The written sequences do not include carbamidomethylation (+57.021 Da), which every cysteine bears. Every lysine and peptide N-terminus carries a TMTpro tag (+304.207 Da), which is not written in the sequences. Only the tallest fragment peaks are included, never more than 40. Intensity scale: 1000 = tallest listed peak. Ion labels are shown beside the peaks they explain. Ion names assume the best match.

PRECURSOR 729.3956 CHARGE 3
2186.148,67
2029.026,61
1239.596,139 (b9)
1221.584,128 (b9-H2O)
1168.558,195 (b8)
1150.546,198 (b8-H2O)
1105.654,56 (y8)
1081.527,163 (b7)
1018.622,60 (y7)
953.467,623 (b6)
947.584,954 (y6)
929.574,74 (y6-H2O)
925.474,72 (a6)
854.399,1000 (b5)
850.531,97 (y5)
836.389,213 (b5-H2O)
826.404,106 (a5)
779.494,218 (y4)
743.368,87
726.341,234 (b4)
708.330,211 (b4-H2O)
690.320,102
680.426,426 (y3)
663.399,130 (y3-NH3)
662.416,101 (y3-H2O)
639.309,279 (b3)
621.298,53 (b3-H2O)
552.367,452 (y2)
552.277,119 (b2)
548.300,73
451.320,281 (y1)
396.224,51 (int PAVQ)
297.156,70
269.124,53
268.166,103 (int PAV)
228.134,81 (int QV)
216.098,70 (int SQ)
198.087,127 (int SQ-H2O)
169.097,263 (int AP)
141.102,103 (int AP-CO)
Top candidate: SCSSQVQSAPAVQTK
Confidence: 99%
Mods: only the fixed ones
Chemical formula: C79[13C]14H158N22[15N]4O31S
Error: -0.4 ppm
Intensity explained: 93%
Cleavages seen: 13 of 14
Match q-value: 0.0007
From protein: Trifunctional enzyme subunit beta, mitochondrial (Hadhb, Q60587)
Position in protein: 28-42
Organism: Rattus norvegicus
Stretches of unproven order: S1-C2

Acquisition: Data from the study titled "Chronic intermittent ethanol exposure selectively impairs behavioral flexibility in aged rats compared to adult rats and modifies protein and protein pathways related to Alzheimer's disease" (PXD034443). Species: Rattus norvegicus. The sample: material: hippocampus; time: aged (70 weeks old at start); tmt mix: ethanol gavage and water gavage rats; fraction: 2. Protease for the digest: trypsin. Spectra from Q Exactive HF.